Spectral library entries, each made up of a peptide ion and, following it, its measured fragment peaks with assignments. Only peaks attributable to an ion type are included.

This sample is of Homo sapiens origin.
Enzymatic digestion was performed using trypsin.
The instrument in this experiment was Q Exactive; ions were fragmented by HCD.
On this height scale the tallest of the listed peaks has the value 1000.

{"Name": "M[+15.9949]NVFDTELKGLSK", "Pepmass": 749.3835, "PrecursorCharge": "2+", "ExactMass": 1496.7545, "msms": [[120.081, 80, "imm(F)"], [129.102, 341, "y1-H2O"], [130.086, 72, "y1-NH3"], [147.112, 143, "y1"], [198.087, 200, "b2-CH4SO"], [234.145, 206, "y2"], [245.059, 125, "b2-NH3"], [262.085, 1000, "b2"], [297.155, 189, "b3-CH4SO"], [333.159, 128, "a3"], [344.127, 62, "b3-NH3"], [361.153, 777, "b3"], [404.250, 296, "y4"], [493.193, 58, "int(FDTE)"], [532.344, 204, "y5"], [645.427, 133, "y6"], [717.384, 147, "p-CH4SO^2"], [740.873, 74, "p-NH3^2"], [774.467, 58, "y7"], [875.517, 306, "y8"], [972.530, 66, "y9-H2O"], [990.543, 447, "y9"], [1119.607, 98, "y10-H2O"], [1137.612, 998, "y10"], [1236.682, 215, "y11"], [1350.728, 58, "y12"]]}
Certainty: confident

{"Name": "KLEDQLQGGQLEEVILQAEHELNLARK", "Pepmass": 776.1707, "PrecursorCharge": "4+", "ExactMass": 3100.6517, "msms": [[101.071, 356, "imm(Q)"], [115.050, 166, "int(GG)"], [129.102, 240, "y1-H2O"], [186.087, 178, "int(QG)"], [242.150, 173, "int(QL)"], [243.109, 309, "int(QGG)"], [243.133, 214, "int(LE)"], [259.092, 164, "int(EE)"], [358.160, 162, "int(LED)"], [371.228, 141, "b3"], [372.176, 140, "int(LEE)"], [471.244, 145, "int(LEEV)"], [486.255, 138, "b4"], [549.282, 135, "b10^2"], [590.824, 206, "y10^2"], [601.377, 143, "y5"], [605.824, 170, "b11^2"], [614.316, 367, "b5"], [646.343, 248, "y11-NH3^2"], [654.853, 302, "y11^2"], [711.395, 895, "y12^2"], [714.461, 163, "y6"], [727.398, 491, "b6"], [767.937, 1000, "y13^2"], [817.471, 629, "y14^2"], [843.503, 172, "y7"], [855.455, 515, "b7"], [873.485, 157, "y15-NH3^2"], [881.992, 886, "y15^2"], [937.509, 181, "y16-H2O^2"], [946.513, 961, "y16^2"], [969.498, 214, "b9"], [980.562, 286, "y8"], [1003.056, 463, "y17^2"], [1097.557, 596, "b10"], [1109.604, 182, "y9"], [1124.106, 243, "y20^2"], [1180.639, 321, "y10"], [1308.699, 199, "y11"], [1421.784, 166, "y12"]]}
Certainty: confident

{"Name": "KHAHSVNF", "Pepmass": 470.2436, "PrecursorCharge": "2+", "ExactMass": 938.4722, "msms": [[110.071, 289, "imm(H)"], [120.081, 1000, "imm(F)"], [166.086, 422, "y1"], [209.103, 296, "int(HA)"], [225.098, 108, "int(HS)"], [263.102, 399, "y2-NH3"], [266.161, 113, "b2"], [280.129, 375, "y2"], [321.677, 132, "b6-H2O^2"], [330.682, 174, "b6^2"], [387.703, 226, "b7^2"], [438.209, 113, "int(HSVN)"], [474.257, 179, "b4"], [543.279, 103, "b5-H2O"], [561.288, 137, "b5"], [603.287, 124, "y5"], [632.360, 135, "a6"], [642.346, 176, "b6-H2O"], [660.357, 240, "b6"], [774.399, 174, "b7"], [811.378, 115, "y7"]]}
Certainty: confident